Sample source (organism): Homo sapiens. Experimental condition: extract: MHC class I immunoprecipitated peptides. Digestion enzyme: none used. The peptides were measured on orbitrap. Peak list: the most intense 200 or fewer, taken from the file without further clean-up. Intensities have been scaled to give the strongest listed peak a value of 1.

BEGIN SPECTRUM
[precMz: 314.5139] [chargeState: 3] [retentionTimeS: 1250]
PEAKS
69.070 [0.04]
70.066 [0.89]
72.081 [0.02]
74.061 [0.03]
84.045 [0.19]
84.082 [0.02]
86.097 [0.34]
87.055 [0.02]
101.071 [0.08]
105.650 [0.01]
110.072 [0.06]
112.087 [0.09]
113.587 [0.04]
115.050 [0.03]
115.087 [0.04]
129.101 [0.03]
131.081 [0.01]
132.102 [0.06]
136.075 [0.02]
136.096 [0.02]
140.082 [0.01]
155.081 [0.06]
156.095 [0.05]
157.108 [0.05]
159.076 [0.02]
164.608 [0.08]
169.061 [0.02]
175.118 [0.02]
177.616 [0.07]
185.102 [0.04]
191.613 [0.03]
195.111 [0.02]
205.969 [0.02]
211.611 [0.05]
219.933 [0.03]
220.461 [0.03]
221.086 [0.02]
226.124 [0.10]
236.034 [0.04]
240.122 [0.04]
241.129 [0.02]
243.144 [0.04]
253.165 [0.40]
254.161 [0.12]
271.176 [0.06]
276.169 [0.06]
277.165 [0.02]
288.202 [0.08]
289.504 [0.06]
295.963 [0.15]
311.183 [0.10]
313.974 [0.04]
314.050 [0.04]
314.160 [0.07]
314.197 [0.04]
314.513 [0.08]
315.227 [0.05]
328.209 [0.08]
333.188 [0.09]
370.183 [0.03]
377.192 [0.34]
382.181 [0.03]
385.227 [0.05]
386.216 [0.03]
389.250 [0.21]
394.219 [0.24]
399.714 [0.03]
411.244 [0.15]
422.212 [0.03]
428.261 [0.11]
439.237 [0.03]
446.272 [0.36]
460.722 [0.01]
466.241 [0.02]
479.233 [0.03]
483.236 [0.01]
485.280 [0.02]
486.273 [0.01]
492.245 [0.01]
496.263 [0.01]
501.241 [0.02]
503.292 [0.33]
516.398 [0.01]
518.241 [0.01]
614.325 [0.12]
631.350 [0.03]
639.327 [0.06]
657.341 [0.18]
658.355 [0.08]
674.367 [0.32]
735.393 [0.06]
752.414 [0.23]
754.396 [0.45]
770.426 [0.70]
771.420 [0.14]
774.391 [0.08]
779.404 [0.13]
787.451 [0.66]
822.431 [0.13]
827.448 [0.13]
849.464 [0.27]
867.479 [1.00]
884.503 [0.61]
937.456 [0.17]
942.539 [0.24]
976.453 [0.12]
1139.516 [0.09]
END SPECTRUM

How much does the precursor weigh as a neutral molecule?
Taking the proton mass 1.00728 off the m/z and then multiplying by 3 gives 940.520 Da.

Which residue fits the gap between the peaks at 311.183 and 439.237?
Gap: 128.054 | Match: glutamine (Q) | Residue mass: 128.059

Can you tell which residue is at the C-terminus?
Leucine or isoleucine, symbol L/I.

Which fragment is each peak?
132.102,y1
288.202,y2
389.250,y3
446.272,y4
503.292,y5
631.350,y6
787.451,y7
884.503,y8
155.081,b2
311.183,b3
156.095,b3(2+)
439.237,b4
496.263,b5
271.176,y2-NH3
428.261,y4-H2O
485.280,y5-H2O
243.144,y5-H2O(2+)
614.325,y6-NH3
770.426,y7-NH3
385.227,y7-H2O(2+)
867.479,y8-NH3
422.212,b4-NH3
211.611,b4-NH3(2+)
479.233,b5-NH3
240.122,b5-NH3(2+)
411.244,a4
314.513,parent(3+)
87.055,GG-CO internal
115.050,GG internal
131.081,GT-CO internal
159.076,GT internal
254.161,PR internal
70.066,immonium P
74.061,immonium T
84.045,immonium Q-NH3
86.097,immonium L/I
101.071,immonium Q
112.087,immonium R-NH3

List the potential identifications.
GPRQGGTRL
Posterior probability: 99%